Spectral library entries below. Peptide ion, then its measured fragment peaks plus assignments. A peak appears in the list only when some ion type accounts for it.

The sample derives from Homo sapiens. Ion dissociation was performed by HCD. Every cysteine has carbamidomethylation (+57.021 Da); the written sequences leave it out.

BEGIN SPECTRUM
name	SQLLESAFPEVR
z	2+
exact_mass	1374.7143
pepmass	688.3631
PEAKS
120.081,"159" imm. F
175.119,"949" y1
188.102,"307" a2
199.072,"464" b2-NH3
199.181,"377" internal LL-CO
216.098,"10000" b2
227.175,"445" internal LL
243.134,"434" internal LE
274.187,"1797" y2
311.173,"249" b3-H2O
329.181,"6216" b3
414.272,"369" a4
442.267,"356" b4
483.258,"493" y4-NH3
500.283,"4294" y4
630.327,"248" y5-NH3
647.351,"2554" y5
718.390,"2328" y6
805.418,"6382" y7
934.464,"7710" y8
1047.545,"5029" y9
1142.615,"307" y10-H2O
1160.626,"3760" y10
END SPECTRUM
Conf.: 99%

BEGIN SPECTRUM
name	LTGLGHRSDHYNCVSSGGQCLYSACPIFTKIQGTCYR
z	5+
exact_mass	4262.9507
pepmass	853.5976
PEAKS
633.624,"1188" b18+++
637.316,"3291" y10++
656.279,"3137" y5
676.320,"1553" b12++
693.861,"1222" y11++
729.654,"1210" b20+++
742.386,"8721" y12++
742.887,"10000" y12++ isotope
756.341,"4075" b13++
784.329,"5854" y6
805.869,"3293" b14++
822.398,"7197" y13++
840.379,"2717" b15-H2O++
857.922,"1702" y14++
879.400,"1158" y7-H2O
897.423,"4417" y7
901.433,"8789" y15++
937.482,"1393" b9
949.924,"5210" b18++
982.967,"9355" y16++
1013.955,"7710" b19++
1025.515,"4258" y8
1093.969,"3726" b20++
1126.566,"5088" y9
1150.517,"3367" b21++
1273.630,"7124" y10
1483.779,"6230" y12
END SPECTRUM
Conf.: 99%

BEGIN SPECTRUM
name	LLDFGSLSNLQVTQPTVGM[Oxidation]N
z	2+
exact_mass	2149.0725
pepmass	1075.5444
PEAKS
120.081,"439" imm. F
133.061,"275" y1
181.097,"647" internal PT-H2O
199.108,"321" internal PT
205.065,"2952" internal GM[Oxidation]
228.135,"240" internal NL
230.114,"476" internal TQ
273.120,"726" y3-CH4SO
280.097,"1393" y2
280.166,"762" internal PTV-H2O
298.177,"374" internal PTV
304.133,"339" internal VGM[Oxidation]
337.118,"2456" y3
342.203,"493" b3
355.199,"341" internal PTVG
372.189,"287" y4-CH4SO
436.187,"1252" y4
502.233,"1077" internal PTVGM[Oxidation]
537.235,"492" y5
570.289,"1786" y6-CH4SO
615.312,"518" b6-H2O
616.273,"555" y6-H2O
617.260,"698" y6-NH3
633.325,"605" b6
634.287,"10000" y6
728.397,"279" b7-H2O
744.336,"428" y7-H2O
746.408,"416" b7
762.345,"404" y7
833.443,"381" b8
863.391,"518" y8
929.473,"350" b9-H2O
947.491,"522" b9
962.458,"279" y9
1042.556,"224" b10-H2O
1043.550,"336" b10-NH3
1060.571,"1003" b10
1171.604,"424" b11-NH3
1188.634,"489" b11
1270.667,"327" b12-NH3
1287.693,"395" b12
1370.727,"260" b13-H2O
1498.792,"262" b14-H2O
1516.794,"249" b14
END SPECTRUM
Conf.: 99%